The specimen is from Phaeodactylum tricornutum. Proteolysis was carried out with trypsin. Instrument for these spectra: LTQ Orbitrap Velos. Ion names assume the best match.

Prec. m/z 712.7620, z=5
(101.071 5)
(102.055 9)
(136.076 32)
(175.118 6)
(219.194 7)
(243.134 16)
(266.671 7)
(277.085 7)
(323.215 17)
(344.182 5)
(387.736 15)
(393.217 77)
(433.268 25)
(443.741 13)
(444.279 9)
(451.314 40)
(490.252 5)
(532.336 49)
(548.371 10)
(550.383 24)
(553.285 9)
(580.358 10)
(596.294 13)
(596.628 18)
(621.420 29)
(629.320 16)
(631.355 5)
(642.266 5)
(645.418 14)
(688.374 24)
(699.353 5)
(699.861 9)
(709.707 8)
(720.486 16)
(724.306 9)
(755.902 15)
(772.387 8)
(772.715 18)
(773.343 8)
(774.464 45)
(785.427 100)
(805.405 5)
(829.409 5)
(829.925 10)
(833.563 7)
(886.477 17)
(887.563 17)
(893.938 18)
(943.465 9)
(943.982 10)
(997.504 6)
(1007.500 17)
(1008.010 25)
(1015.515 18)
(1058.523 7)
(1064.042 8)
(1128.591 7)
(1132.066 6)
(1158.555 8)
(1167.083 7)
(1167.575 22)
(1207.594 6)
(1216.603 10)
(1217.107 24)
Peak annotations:
* 101.071 = immonium Q
* 102.055 = immonium E
* 136.076 = immonium Y
* 175.118 = y1+
* 243.134 = internal-IE
* 344.182 = internal-IET
* 393.217 = y8++
* 433.268 = b1+
* 443.741 = y9++
* 532.336 = b2+
* 631.355 = y6+
* 645.418 = b3+
* 688.374 = y7+
* 774.464 = b4+
* 785.427 = y8+
* 886.477 = y9+
* 887.563 = b5+
* 997.504 = y10-H2O+
* 1015.515 = y10+
* 1128.591 = y11+
* 1132.066 = y21-NH3++
* 1158.555 = b17-NH3++
* 1167.083 = b17++
* 1207.594 = b18-H2O++
* 1216.603 = b18++
* 1217.107 = b18++ isotope
Peptide call: (+304.21)-QVIELYTEDGM(+15.99)DRPFFAVIETPGSGNVVR, very likely
Modified residues: an iTRAQ 8-plex tag on the N-terminus and oxidation on M11; Formula: C151[13C]7H247N40[15N]O50S; Monoisotopic mass: 3558.7971 Da; Mass error: -6.6 ppm; Intensity explained: 54%; Bonds covered: 13 of 28; Neutral mass: 3558.774 Da; Order not shown by the fragments: Y6-A17, S24-V28